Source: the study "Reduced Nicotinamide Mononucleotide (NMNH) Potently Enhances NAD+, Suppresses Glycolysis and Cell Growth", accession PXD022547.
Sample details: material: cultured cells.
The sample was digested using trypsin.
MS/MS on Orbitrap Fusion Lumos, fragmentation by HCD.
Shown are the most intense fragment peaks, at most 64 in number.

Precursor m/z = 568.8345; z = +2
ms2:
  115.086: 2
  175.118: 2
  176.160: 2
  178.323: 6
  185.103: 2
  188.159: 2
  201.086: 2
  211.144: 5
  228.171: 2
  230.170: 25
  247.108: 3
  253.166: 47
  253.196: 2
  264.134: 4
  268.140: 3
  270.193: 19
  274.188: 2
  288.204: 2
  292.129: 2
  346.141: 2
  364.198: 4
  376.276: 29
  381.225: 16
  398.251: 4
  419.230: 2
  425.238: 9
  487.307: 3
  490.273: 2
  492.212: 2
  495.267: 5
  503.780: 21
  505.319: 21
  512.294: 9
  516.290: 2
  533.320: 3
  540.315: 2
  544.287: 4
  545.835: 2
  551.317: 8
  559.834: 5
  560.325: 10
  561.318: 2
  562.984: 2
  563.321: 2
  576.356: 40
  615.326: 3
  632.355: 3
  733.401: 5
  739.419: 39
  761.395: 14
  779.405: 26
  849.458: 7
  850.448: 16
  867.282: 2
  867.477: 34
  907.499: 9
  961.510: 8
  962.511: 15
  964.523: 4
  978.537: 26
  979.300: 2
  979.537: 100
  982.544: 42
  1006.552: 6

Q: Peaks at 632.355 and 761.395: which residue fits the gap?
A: The two peaks differ by 129.040; this matches glutamate (E), residue mass 129.043.

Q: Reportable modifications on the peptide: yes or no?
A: Yes. Present: a TMT 6/10/11-plex tag on K7.

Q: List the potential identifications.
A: LRQYAEK[+229.1629] 99%

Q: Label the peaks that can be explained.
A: int AE 201.086; intact tag 230.170; b2-NH3 253.166; int QY-CO 264.134; b2 270.193; int QY 292.129; y1 376.276; b3-NH3 381.225; b3 398.251; y5-H2O²⁺ 425.238; y2-H2O 487.307; int QYAE 492.212; y6-NH3²⁺ 503.780; y2 505.319; y6²⁺ 512.294; a4 533.320; b4-NH3 544.287; precursor-H2O²⁺ 559.834; precursor-NH3²⁺ 560.325; b4 561.318; y3 576.356; b5-NH3 615.326; b5 632.355; a6 733.401; y4 739.419; b6 761.395; y5-NH3 850.448; y5 867.477; y6-NH3 1006.552

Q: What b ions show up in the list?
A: b2, b3, b4, b5 and b6.

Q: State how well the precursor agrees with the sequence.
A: That is an error of -0.7 ppm, since the calculated m/z is 568.8349.

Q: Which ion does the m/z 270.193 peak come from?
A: Identity of m/z 270.193: b2 - the first 2 residues (LR), charge 1+.